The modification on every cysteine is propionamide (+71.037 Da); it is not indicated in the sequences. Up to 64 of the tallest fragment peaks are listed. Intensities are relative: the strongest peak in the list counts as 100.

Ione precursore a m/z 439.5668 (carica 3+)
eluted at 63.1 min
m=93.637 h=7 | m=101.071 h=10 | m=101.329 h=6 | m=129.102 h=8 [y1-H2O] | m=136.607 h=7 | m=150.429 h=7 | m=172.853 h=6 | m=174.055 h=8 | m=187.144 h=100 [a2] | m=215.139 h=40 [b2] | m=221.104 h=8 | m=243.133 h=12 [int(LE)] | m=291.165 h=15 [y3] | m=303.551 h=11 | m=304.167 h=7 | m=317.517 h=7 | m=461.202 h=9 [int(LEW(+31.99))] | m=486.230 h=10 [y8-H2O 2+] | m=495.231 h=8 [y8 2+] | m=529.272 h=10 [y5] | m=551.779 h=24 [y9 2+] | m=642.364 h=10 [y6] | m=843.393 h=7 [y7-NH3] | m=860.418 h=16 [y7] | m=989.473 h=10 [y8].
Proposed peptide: TLLEW(+31.99)LTHSGK (prob. 90%)
Elemental formula: C59H93N15O19
Precursor error: +1.0 ppm
Share of listed intensity explained: 77%
Protein: Acyl-coenzyme A thioesterase 13 (ACOT13, F6QGE6)
Protein positions: 90-100
Order taken from the database: T1-L2, T7-H8, S9-K11

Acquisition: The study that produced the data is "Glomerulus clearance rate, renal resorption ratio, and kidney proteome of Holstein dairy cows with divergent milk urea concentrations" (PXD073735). The sample was taken from Bos taurus. Experimental condition: strain: German Holstein; material: kidney cortex and medulla; medium: total mixed ration, 15% crude protein. Protease: trypsin. Analysis was carried out on Q Exactive HF.